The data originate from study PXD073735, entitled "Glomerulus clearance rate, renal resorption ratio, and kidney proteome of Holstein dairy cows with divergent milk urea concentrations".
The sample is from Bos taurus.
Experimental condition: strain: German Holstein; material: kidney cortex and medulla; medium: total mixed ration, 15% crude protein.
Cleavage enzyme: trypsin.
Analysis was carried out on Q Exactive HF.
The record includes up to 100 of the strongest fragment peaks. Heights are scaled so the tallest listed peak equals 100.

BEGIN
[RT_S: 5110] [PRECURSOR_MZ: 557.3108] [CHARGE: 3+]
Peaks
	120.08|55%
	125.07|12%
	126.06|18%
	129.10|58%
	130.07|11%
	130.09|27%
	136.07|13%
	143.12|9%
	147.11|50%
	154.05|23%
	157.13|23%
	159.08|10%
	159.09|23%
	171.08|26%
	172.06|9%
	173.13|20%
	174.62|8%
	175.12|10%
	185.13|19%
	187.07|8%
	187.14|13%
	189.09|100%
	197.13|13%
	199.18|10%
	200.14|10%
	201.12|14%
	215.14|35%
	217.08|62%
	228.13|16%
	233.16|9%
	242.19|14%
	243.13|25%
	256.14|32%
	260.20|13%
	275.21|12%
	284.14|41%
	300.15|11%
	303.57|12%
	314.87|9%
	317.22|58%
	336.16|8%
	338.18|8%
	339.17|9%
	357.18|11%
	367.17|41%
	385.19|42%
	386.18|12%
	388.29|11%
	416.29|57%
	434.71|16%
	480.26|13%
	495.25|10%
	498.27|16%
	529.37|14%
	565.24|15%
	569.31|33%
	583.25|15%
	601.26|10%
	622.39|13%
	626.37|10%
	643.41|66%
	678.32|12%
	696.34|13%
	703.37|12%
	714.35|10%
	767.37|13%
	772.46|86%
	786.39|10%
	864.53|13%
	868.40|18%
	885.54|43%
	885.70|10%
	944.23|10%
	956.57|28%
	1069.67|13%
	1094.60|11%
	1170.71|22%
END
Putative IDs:
- SEPWTLALENIVGIK 0.99
PTMs: none; Chemical formula: C77H124N18O23; Precursor mass error: +1.1 ppm; Share of listed intensity explained: 69%; Bonds covered: 12 of 14; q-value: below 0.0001; Protein's organism: Bos taurus; Precursor neutral mass: 1668.911 Da; Residues the ladder does not order: S1-E2, P3-W4
What each peak is:
147.11 y(1)
260.20 y(2)
317.22 y(3)
416.29 y(4)
529.37 y(5)
643.41 y(6)
772.46 y(7)
885.54 y(8)
956.57 y(9)
1069.67 y(10)
1170.71 y(11)
217.08 b(2)
601.26 b(5)
714.35 b(6)
129.10 y(1)-18
130.09 y(1)-17
242.19 y(2)-18
583.25 b(5)-18
696.34 b(6)-18
767.37 b(7)-18
189.09 a(2)
157.13 int(LA-28)
185.13 int(LA)
187.14 int(TL-28)
197.13 int(TL-18)
200.14 int(NI-28)
215.14 int(TL)
228.13 int(NI)
243.13 int(LE)
256.14 int(PW-28)
284.14 int(PW)
339.17 int(LEN-18)
357.18 int(LEN)
367.17 int(PWT-18)
385.19 int(PWT)
498.27 int(PWTL)
569.31 int(PWTLA)
159.09 Imm-W